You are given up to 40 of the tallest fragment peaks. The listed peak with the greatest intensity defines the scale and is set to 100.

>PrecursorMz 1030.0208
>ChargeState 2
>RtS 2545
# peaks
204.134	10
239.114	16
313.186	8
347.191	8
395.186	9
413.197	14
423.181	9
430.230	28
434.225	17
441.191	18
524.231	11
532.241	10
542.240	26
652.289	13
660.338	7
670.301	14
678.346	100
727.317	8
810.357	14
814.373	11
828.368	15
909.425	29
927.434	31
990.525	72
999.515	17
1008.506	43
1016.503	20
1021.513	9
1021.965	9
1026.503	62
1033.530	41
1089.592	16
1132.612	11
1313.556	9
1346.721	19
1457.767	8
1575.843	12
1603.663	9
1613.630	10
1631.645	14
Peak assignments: 347.19 -> y(3) +AEK, 434.23 -> y(4) +S, 678.35 -> y(6) +PF, 1033.53 -> y(9) +PSK[Carbamyl], 441.19 -> b(4), 542.24 -> b(5) +T, 670.30 -> b(6) +Q, 727.32 -> b(7) +G, 828.37 -> b(8) +T, 927.43 -> b(9) +V, 1026.50 -> b(10) +V, 660.34 -> y(6)-H2O, 1016.50 -> y(9)-NH3, 423.18 -> b(4)-H2O, 524.23 -> b(5)-H2O, 652.29 -> b(6)-H2O, 810.36 -> b(8)-H2O, 909.43 -> b(9)-H2O, 413.20 -> a(4), 1021.51 -> precursor-NH3^2+, 239.11 -> int(TH), 532.24 -> int(PFSAE)
Top hit: MATHTQGTVVPSK[Carbamyl]PFSAEK
How sure: 0.90
Modified residues: carbamylation on K13
Calculated mass: 2058.0204 Da
Precursor mass error: +3.2 ppm
Matched intensity: 61%
Cleavages seen: 10 of 18
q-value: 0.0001
Neutral mass: 2058.027 Da
Order taken from the database: M1-H4, P11-K13, P14-F15, A17-K19

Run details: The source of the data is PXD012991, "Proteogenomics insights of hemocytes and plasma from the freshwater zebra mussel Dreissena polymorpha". Sample source (organism): Dreissena polymorpha. Peptides were generated by digestion with trypsin. Source instrument: Q Exactive.